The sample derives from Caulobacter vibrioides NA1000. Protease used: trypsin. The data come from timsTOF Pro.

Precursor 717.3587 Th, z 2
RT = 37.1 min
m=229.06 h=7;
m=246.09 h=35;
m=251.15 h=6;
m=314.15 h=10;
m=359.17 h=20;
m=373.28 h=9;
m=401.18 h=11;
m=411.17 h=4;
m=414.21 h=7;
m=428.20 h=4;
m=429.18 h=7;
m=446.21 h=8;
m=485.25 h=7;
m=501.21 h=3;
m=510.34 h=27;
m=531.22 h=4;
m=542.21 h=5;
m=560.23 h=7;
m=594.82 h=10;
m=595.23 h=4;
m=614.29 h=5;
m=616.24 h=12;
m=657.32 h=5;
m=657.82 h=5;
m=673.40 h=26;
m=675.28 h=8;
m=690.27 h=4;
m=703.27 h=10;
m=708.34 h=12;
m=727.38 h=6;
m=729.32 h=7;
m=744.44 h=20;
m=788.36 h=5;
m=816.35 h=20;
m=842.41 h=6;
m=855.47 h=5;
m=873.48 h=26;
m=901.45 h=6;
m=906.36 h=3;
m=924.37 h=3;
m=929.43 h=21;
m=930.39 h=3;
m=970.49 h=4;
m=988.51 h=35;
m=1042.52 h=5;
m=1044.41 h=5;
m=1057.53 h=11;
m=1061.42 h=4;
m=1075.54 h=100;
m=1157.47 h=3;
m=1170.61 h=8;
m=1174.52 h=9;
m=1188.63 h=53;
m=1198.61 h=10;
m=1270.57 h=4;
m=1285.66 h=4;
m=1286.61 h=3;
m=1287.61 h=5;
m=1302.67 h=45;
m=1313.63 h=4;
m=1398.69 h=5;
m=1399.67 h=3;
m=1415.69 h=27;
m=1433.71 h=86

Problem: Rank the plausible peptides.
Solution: MNLSDEAYHLIK (99%)

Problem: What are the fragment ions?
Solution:
m/z 229.06: b2-NH3
m/z 246.09: b2
m/z 251.15: int. HL
m/z 359.17: b3
m/z 373.28: y3
m/z 414.21: int. YHL
m/z 428.20: b4-H2O
m/z 429.18: b4-NH3
m/z 446.21: b4
m/z 485.25: int. AYHL
m/z 501.21: int. EAYH
m/z 510.34: y4
m/z 531.22: b9++
m/z 594.82: y10++
m/z 673.40: y5
m/z 690.27: b6
m/z 708.34: precursor-H2O++
m/z 744.44: y6
m/z 855.47: y7-H2O
m/z 873.48: y7
m/z 906.36: b8-H2O
m/z 924.37: b8
m/z 970.49: y8-H2O
m/z 988.51: y8
m/z 1044.41: b9-NH3
m/z 1057.53: y9-H2O
m/z 1061.42: b9
m/z 1075.54: y9
m/z 1170.61: y10-H2O
m/z 1174.52: b10
m/z 1188.63: y10
m/z 1270.57: b11-NH3
m/z 1287.61: b11
m/z 1302.67: y11
m/z 1433.71: precursor

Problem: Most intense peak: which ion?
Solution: m/z 1075.54: y9, the last 9 residues (SDEAYHLIK), charge 1+.

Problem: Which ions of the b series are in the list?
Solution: b2, b3, b4, b6, b8, b9, b10 and b11.